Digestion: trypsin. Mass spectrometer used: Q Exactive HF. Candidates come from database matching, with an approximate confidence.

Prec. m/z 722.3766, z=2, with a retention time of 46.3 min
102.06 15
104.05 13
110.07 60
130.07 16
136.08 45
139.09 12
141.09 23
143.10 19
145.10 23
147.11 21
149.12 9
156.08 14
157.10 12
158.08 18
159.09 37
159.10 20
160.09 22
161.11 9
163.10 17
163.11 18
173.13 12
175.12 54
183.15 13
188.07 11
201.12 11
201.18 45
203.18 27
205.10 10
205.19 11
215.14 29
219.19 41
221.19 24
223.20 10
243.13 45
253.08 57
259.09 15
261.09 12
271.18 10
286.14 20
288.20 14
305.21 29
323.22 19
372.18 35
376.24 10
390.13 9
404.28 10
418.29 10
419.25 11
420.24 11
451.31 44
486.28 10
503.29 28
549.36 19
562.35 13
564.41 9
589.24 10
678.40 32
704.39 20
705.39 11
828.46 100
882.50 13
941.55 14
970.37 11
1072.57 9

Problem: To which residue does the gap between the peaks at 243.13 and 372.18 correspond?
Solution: The distance between the peaks is 129.05, which fits the residue mass of glutamate (E), 129.04.

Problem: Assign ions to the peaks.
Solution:
  175.12 y1
  288.20 y2
  503.29 y4
  828.46 y7
  941.55 y8
  1072.57 y9
  243.13 b2
  372.18 b3
  271.18 y2-NH3
  215.14 a2
  390.13 internal-EEM
  102.06 Imm-E
  104.05 Imm-M

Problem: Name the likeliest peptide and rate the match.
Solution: LEEMLPLDTNIR (0.99)

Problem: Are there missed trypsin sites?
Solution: None were missed.